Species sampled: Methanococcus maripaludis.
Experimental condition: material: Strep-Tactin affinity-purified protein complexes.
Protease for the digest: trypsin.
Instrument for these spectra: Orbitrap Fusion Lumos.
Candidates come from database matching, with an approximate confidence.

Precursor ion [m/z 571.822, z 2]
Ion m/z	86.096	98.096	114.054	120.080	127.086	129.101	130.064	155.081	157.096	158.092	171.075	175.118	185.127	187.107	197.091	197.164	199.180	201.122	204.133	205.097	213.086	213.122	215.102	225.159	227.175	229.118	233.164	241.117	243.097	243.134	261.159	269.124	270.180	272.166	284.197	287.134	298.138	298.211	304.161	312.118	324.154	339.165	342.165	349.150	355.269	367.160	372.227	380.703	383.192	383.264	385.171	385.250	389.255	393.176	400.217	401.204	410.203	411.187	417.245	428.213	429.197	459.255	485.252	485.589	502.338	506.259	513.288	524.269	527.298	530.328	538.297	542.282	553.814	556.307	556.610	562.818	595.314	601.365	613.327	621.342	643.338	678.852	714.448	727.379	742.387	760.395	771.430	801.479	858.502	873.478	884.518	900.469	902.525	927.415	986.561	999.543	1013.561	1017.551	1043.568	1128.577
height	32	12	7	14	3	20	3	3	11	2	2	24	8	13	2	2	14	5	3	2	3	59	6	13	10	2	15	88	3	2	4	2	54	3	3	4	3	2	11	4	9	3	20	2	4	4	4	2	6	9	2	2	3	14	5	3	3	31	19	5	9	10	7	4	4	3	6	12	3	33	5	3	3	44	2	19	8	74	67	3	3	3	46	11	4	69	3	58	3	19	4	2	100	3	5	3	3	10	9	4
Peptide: [Delta:H(2)C(2)]-VDTSLALLER [probable, 85%]
Mods: an acetaldehyde adduct on the N-terminus | Theoretical neutral mass: 1141.6343 Da | Intensity explained: 57% | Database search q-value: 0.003 | Precursor neutral mass: 1141.629 Da
Fragment annotation:
y1	175.118
y2	304.161
y3	417.245
y4	530.328
y5	601.365
y6	714.448
y7	801.479
y8	902.525
y9	1017.551
b2	241.117
b3	342.165
b4	429.197
b5	542.282
y1-NH3	158.092
y2-NH3	287.134
y3-NH3	400.217
y8-H2O	884.518
y9-H2O	999.543
b3-H2O	324.154
b4-H2O	411.187
b5-H2O	524.269
b6-H2O	595.314
a1	98.096
a2	213.122
a4	401.204
precursor-H2O²⁺	562.818
int LA	185.127
int LL-CO	199.180
int SL	201.122
int LL	227.175
int LE	243.134
int LAL	298.211
imm L/I	86.096